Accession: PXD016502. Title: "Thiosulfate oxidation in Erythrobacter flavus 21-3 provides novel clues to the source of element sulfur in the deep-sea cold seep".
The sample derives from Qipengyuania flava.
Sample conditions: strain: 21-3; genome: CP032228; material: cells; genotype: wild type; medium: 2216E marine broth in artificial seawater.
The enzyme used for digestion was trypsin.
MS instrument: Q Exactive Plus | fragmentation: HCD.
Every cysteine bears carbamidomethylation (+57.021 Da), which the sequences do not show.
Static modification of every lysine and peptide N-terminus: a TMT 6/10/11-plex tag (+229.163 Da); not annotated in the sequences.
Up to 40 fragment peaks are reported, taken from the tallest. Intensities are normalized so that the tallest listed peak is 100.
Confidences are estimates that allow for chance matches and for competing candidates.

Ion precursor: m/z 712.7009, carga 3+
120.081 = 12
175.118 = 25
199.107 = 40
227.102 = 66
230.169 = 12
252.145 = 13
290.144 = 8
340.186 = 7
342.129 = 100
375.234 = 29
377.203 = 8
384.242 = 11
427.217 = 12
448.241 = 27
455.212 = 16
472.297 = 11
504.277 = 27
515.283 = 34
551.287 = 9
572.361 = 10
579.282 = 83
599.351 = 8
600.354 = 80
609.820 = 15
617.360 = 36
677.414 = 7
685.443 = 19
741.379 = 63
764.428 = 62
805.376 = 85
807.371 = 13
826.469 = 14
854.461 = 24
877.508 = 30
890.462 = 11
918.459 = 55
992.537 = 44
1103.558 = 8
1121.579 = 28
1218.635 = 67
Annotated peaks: 120.081 [immonium F] | 175.118 [y1] | 199.107 [internal PE-CO] | 227.102 [internal PE] | 230.169 [intact tag] | 340.186 [internal PEL] | 342.129 [internal PED] | 375.234 [y3] | 377.203 [b1] | 384.242 [b2-CH4SO] | 448.241 [b2] | 455.212 [internal LPED] | 504.277 [y4] | 515.283 [b3-CH4SO] | 551.287 [a3] | 579.282 [b3] | 599.351 [y5-H2O] | 609.820 [y10²⁺] | 617.360 [y5] | 741.379 [b5-CH4SO] | 764.428 [y6] | 805.376 [b5] | 854.461 [b6-CH4SO] | 877.508 [y7] | 890.462 [a6] | 918.459 [b6] | 992.537 [y8] | 1121.579 [y9] | 1218.635 [y10]
Suggested sequence: M(ox)AMPELPEDLFLESIR (high)
Mods: oxidation on M1 | Error: -1.7 ppm | Explained intensity: 84% | Bond coverage: 13 of 15